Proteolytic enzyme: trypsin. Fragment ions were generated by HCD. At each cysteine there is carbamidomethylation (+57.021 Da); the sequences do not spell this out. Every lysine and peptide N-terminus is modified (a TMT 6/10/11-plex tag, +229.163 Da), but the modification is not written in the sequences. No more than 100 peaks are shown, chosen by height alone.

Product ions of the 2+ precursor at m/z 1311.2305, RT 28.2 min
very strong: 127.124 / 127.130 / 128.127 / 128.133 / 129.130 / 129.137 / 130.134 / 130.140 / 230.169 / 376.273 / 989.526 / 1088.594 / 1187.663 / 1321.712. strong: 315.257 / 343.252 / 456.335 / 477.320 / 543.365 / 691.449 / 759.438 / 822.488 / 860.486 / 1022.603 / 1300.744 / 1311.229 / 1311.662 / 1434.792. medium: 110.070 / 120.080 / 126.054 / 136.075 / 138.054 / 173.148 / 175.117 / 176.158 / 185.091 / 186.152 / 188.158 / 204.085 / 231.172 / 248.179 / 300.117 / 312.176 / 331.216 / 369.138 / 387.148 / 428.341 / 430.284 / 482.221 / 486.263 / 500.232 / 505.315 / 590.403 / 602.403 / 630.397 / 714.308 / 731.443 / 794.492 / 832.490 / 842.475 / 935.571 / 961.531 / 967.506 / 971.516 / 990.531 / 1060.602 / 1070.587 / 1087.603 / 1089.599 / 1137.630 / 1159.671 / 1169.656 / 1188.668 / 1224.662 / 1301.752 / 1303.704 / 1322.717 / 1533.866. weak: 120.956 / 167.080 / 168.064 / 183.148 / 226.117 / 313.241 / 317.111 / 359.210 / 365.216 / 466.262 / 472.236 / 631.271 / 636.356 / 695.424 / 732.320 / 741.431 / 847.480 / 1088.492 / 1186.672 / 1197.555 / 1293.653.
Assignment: LLSSETEVVLPSDSIMTLTK
ID confidence: 99%
Alternatives: none
Mods: only the fixed ones | Chemical formula: C110[13C]8H203N23[15N]2O38S | Precursor mass error: -7.1 ppm | Bonds covered: 19 of 19 | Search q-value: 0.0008 | Precursor neutral mass: 2620.446 Da | Termini: one end was not made by the enzyme | Order not shown by the fragments: none
Fragment ions: 127.124 is reporter, 127.130 is reporter, 128.127 is reporter, 128.133 is reporter, 129.130 is reporter, 129.137 is reporter, 130.134 is reporter, 130.140 is reporter, 167.080 is int. PS-H2O, 185.091 is int. PS, 230.169 is tag ion, 231.172 is tag ion 13C, 300.117 is int. PSD, 315.257 is a1+, 343.252 is b1+, 376.273 is y1+, 387.148 is int. PSDS, 428.341 is a2+, 456.335 is b2+, 477.320 is y2+, 500.232 is int. PSDSI, 543.365 is b3+, 590.403 is y3+, 602.403 is a4+, 630.397 is b4+, 631.271 is int. PSDSIM, 691.449 is y4+, 731.443 is a5+, 741.431 is b5-H2O+, 759.438 is b5+, 822.488 is y5+, 832.490 is a6+, 842.475 is b6-H2O+, 860.486 is b6+, 935.571 is y6+, 961.531 is a7+, 971.516 is b7-H2O+, 989.526 is b7+, 990.531 is b7+ 13C, 1022.603 is y7+, 1060.602 is a8+, 1070.587 is b8-H2O+, 1088.594 is b8+, 1089.599 is b8+ 13C, 1137.630 is y8+, 1159.671 is a9+, 1169.656 is b9-H2O+, 1187.663 is b9+, 1188.668 is b9+ 13C, 1224.662 is y9+, 1300.744 is b10+, 1301.752 is b10+ 13C, 1303.704 is y10-H2O+, 1311.229 is parent++, 1321.712 is y10+, 1322.717 is y10+ 13C, 1434.792 is y11+, 1533.866 is y12+